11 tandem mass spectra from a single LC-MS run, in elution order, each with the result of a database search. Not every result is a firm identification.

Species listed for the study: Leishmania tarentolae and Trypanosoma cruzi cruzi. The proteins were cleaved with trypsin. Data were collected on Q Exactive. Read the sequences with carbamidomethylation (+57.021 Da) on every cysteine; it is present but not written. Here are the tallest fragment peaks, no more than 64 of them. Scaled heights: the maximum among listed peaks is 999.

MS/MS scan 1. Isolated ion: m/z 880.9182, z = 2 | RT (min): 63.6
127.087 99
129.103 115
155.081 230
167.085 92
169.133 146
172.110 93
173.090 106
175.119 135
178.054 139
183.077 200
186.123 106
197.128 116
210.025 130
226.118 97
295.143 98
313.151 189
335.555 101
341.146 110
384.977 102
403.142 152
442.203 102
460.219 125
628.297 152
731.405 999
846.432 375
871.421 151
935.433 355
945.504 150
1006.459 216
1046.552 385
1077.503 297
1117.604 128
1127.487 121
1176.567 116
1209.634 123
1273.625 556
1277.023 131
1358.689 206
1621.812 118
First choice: EASDPGSATVDPSTATVR
Reliability: probable
Bonds covered: 8 of 17; Observed mass: 1759.822 Da; Residues the ladder does not order: E1-D4, P5-S7, S13-V17
What each peak is: 127.09: internal-PG-CO, 155.08: internal-PG, 173.09: a2, 175.12: y1, 183.08: b2-H2O, 313.15: internal-PGSA, 403.14: b4, 731.41: y7, 846.43: y8, 945.50: y9, 1046.55: y10, 1117.60: y11, 1127.49: b12, 1358.69: y14
Likely also present: FDGPAPVAAPQNM(+15.99)NSTK, charge 2, m/z 880.92; its peaks: 935.43: y8, 1006.46: y9, 1077.50: y10, 1176.57: y11, 1273.63: y12

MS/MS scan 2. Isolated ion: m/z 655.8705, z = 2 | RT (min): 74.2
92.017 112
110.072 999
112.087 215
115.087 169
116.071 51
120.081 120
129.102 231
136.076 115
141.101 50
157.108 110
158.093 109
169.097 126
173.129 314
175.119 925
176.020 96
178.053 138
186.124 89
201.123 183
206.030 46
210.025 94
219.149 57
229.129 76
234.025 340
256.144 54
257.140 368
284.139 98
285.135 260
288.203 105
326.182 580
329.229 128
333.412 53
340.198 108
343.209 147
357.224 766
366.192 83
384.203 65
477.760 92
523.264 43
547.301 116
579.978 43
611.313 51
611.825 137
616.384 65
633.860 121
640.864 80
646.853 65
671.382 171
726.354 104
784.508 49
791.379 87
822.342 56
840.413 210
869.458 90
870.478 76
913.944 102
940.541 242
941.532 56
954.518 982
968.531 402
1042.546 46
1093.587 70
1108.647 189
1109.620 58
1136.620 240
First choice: SLRPWGTAVPAR
Reliability: secure
Bonds covered: 6 of 11; Observed mass: 1309.726 Da; Residues the ladder does not order: S1-L2, P4-W5, G6-A8, P10-A11
What each peak is: 112.09: imm(R-NH3), 141.10: internal-PA-CO, 157.11: y1-H2O, 158.09: y1-NH3, 169.10: internal-PA, 173.13: a2, 175.12: y1, 201.12: b2, 229.13: y2-NH3, 256.14: internal-PW-CO, 284.14: internal-PW, 326.18: y3-NH3, 329.23: a3, 340.20: b3-NH3, 343.21: y3, 357.22: b3, 477.76: y9++, 547.30: y10-NH3++, 671.38: y7, 869.46: b8, 940.54: a9, 954.52: y9, 968.53: b9, 1093.59: y10-NH3, 1136.62: b11

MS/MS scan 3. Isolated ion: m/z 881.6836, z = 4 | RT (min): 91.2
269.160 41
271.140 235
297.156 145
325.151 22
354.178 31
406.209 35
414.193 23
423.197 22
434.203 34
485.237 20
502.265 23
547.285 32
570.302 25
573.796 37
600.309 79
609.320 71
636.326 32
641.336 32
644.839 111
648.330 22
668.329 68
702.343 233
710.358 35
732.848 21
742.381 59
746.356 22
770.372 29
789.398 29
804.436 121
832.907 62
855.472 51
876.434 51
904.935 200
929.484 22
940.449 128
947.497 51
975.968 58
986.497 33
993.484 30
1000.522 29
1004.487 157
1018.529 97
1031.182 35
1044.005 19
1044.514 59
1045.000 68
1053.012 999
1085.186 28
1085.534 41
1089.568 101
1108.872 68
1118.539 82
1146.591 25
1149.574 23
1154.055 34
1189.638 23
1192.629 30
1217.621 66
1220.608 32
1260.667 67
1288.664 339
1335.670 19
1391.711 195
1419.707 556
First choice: AQAYLTRPSASAAMPGAAGSSLEGAGSYGGAQQQRR
Reliability: secure
Bonds covered: 19 of 35; Observed mass: 3522.705 Da; Residues the ladder does not order: A1-Q2, P8-S11, G24-R36
What each peak is: 271.14: b3, 297.16: internal-PGAA, 354.18: internal-PGAAG, 406.21: a4, 434.20: b4, 485.24: internal-PSASAA, 547.29: b5, 570.30: y4-NH3, 573.80: b11++, 600.31: b12-H2O++, 609.32: b12++, 636.33: b13-NH3++, 644.84: b13++, 648.33: b6, 668.33: y13++, 702.34: y22+++, 710.36: b14++, 732.85: y14++, 789.40: y15++, 804.44: b7, 832.91: y16++, 876.43: y17++, 904.94: y18++, 940.45: y19++, 975.97: y20++, 1004.49: y21++, 1044.01: y22-H2O++, 1044.51: y22-NH3++, 1053.01: y22++, 1085.19: y33+++, 1108.87: y34+++, 1118.54: y23++, 1146.59: b11, 1154.06: y24++, 1189.64: a12, 1217.62: b12, 1260.67: a13, 1288.66: b13, 1335.67: y13, 1391.71: a14, 1419.71: b14

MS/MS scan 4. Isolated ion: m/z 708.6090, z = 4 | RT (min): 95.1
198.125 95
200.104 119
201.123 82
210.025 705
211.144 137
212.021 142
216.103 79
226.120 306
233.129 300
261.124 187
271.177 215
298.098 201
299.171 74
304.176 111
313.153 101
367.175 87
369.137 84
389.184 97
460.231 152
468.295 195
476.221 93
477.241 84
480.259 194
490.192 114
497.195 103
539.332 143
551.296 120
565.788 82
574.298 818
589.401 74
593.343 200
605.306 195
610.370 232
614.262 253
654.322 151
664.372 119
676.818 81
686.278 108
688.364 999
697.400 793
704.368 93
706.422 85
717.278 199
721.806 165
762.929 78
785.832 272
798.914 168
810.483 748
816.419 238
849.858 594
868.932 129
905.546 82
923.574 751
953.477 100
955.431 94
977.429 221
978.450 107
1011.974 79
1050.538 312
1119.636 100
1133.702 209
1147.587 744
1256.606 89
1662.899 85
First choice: HCAQYGVEM(+15.99)AHAAQQPLLLSAAHLAK
Reliability: secure
Bonds covered: 14 of 25; Observed mass: 2830.407 Da; Residues the ladder does not order: H1-C2, Y5-G6, V7-A12, P16-L17, H23-K26
What each peak is: 201.12: y2-NH3, 298.10: b2, 367.18: internal-SAAH, 369.14: b3, 468.30: y4, 497.20: b4, 539.33: y5, 593.34: y6-NH3, 610.37: y6, 686.28: b12++, 697.40: y7, 717.28: b6, 721.81: b13++, 785.83: b14++, 810.48: y8, 849.86: b15++, 905.55: y9-H2O, 923.57: y9, 1133.70: y11
Likely also present: YPQSWDTVPPHQPSRSEI, charge 3, m/z 708.68; its peaks: 261.12: b2, 389.18: b3, 688.36: y6, 816.42: y7, 953.48: y8, 1050.54: y9, 1147.59: y10

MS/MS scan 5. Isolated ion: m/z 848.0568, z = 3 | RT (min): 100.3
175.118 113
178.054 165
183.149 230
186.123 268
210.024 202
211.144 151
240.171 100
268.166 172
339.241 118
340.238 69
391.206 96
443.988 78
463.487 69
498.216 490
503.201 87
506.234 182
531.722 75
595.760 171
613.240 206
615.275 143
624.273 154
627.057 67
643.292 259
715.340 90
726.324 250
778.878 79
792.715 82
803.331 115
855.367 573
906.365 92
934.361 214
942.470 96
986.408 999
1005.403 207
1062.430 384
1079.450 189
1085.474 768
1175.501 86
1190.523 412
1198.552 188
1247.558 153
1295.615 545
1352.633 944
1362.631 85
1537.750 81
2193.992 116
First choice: YARDHCMAGKGPIVMELDCYR
Reliability: secure
Bonds covered: 17 of 20; Observed mass: 2541.149 Da; Residues the ladder does not order: Y1-R3, C19-Y20
What each peak is: 175.12: y1, 183.15: internal-PI-CO, 186.12: internal-GK, 211.14: internal-PI, 268.17: internal-GPI, 391.21: b3, 498.22: y3, 503.20: b8++, 506.23: b4, 531.72: b9++, 595.76: b10++, 613.24: y4, 615.28: b11-H2O++, 624.27: b11++, 643.29: b5, 726.32: y5, 778.88: b14++, 803.33: b6, 855.37: y6, 906.37: a7, 934.36: b7, 986.41: y7, 1005.40: b8, 1062.43: b9, 1085.47: y8, 1175.50: b20-H2O++, 1190.52: b10, 1198.55: y9, 1247.56: b11, 1295.62: y10, 1352.63: y11, 1537.75: y13

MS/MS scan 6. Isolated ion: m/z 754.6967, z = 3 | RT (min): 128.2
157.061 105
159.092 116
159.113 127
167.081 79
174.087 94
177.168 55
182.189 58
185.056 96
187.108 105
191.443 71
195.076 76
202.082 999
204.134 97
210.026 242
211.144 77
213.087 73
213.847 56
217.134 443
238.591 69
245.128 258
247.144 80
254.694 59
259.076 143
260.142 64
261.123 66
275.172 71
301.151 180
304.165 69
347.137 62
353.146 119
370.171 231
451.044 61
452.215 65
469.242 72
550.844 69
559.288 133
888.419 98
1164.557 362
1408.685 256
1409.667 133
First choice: SNVSVFGYPFPDESFEGKAGK
Reliability: probable
Bonds covered: 7 of 20; Observed mass: 2261.068 Da; Residues the ladder does not order: S1-N2, S4-V5, F6-Y8, P9-F10, P11-K18, G20-K21
What each peak is: 174.09: a2, 185.06: b2-NH3, 187.11: y2-NH3, 202.08: b2, 204.13: y2, 213.09: internal-PD, 217.13: internal-PF-CO, 245.13: internal-PF, 247.14: internal-VF, 261.12: internal-YP, 275.17: y3, 301.15: b3, 304.17: internal-VFG, 370.17: b4-H2O, 469.24: b5-H2O, 888.42: y16++, 1164.56: y11, 1408.69: y13

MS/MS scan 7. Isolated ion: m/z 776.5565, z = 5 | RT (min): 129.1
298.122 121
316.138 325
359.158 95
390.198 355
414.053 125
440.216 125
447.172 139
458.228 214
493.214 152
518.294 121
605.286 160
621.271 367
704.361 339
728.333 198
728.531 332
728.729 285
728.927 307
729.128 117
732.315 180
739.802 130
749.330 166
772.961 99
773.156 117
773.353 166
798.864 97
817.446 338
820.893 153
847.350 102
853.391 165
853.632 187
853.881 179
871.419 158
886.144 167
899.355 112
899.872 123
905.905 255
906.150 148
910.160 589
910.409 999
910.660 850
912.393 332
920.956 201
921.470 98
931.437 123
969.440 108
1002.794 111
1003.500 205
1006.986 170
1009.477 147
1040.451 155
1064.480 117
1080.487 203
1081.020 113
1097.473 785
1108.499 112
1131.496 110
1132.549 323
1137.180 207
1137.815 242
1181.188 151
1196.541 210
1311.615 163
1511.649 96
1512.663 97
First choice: QIPMSMWVDHQHNDFGDVTFNRVDLCSMKGEGK
Reliability: probable
Bonds covered: 10 of 32; Observed mass: 3877.746 Da; Residues the ladder does not order: Q1-M4, S5-M6, W7-V8, D9-F15, G16-D17, F20-D24, L25-M28, G30-K33
What each peak is: 390.20: y4, 518.29: y5, 772.96: prec-H2O^5, 773.16: prec-NH3^5, 773.35: prec-NH3^5 M+1, 820.89: y14++, 871.42: y15++, 920.96: y16++, 969.44: y25+++, 1006.99: y18++, 1009.48: y9, 1064.48: y27+++, 1137.18: y29+++

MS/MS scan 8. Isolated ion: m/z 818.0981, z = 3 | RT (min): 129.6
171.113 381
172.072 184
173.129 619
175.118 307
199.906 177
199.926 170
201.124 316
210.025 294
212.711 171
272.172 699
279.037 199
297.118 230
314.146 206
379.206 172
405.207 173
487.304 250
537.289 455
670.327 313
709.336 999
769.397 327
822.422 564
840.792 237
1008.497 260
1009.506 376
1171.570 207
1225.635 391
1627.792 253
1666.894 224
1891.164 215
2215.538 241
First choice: VANGAADILTTSITQQVVQHTER
Reliability: probable
Bonds covered: 6 of 22; Observed mass: 2451.272 Da; Residues the ladder does not order: V1-A2, N3-I13, T14-V17, Q19-H20, T21-E22
What each peak is: 171.11: b2, 175.12: y1, 314.15: internal-ANGA, 405.21: y3, 670.33: y5, 769.40: y6, 1225.64: y10, 1666.89: b17-NH3
Likely also present: ISLHNKWGTLQYWLGDQHPR, charge 3, m/z 817.09; its peaks: 201.12: b2, 272.17: y2, 537.29: y4, 709.34: y6, 822.42: y7, 1008.50: y8, 1171.57: y9

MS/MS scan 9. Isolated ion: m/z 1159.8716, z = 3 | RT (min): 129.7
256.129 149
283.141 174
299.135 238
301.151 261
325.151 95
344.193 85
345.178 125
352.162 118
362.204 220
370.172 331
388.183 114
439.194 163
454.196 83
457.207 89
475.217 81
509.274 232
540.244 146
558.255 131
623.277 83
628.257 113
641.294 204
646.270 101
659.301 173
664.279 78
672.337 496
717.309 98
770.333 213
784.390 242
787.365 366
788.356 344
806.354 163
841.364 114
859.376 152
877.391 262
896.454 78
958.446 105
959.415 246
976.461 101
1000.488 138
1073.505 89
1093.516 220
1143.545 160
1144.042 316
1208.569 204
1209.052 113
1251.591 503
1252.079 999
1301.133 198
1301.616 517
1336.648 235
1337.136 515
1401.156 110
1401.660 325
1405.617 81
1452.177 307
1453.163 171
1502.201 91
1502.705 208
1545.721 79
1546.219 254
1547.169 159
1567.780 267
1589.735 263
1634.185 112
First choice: AAASSSTTEAVSETGEGCTLPERILGDDYFQSK
Reliability: probable
Bonds covered: 14 of 32; Observed mass: 3476.593 Da; Residues the ladder does not order: A1-S4, S12-E13, T14-L20, P21-L25, G26-D27, Q31-K33
What each peak is: 283.14: b4-H2O, 301.15: b4, 344.19: y3-H2O, 345.18: y3-NH3, 362.20: y3, 370.17: b5-H2O, 388.18: b5, 457.21: b6-H2O, 475.22: b6, 509.27: y4, 558.26: b7-H2O, 659.30: b8-H2O, 672.34: y5, 770.33: y6-NH3, 784.39: y13++, 787.37: y6, 806.35: b9, 859.38: b10-H2O, 877.39: b10, 958.45: b11-H2O, 959.42: y8, 976.46: b11, 1143.55: y20++, 1144.04: y20++ M+1, 1251.59: y22++, 1401.16: y25++, 1401.66: y25++ M+1, 1502.20: y27++, 1502.71: y27++ M+1, 1545.72: y28++, 1546.22: y28++ M+1, 1567.78: y13

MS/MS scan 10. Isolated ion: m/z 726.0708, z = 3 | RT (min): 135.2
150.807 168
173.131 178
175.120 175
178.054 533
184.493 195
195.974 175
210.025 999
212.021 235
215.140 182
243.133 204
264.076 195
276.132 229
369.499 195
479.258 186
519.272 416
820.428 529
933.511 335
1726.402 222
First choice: LEGKLGSLGTSSLLSTLLCAR
Reliability: probable
Bonds covered: 5 of 20; Observed mass: 2175.191 Da; Residues the ladder does not order: L1-E2, G3-L13, S15-L17, L18-A20
What each peak is: 175.12: y1, 215.14: a2, 243.13: b2, 519.27: y4, 820.43: y7, 933.51: y8

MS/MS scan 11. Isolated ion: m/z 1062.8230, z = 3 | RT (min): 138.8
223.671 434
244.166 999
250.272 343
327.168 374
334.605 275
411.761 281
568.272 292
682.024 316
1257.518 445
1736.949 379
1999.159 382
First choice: AGAEPAADDDTGVSPQTFEDGSFFFGNVLPK
Reliability: uncertain
Observed mass: 3185.447 Da
What each peak is: 244.17: y2, 327.17: internal-PQT, 568.27: b7, 1257.52: b14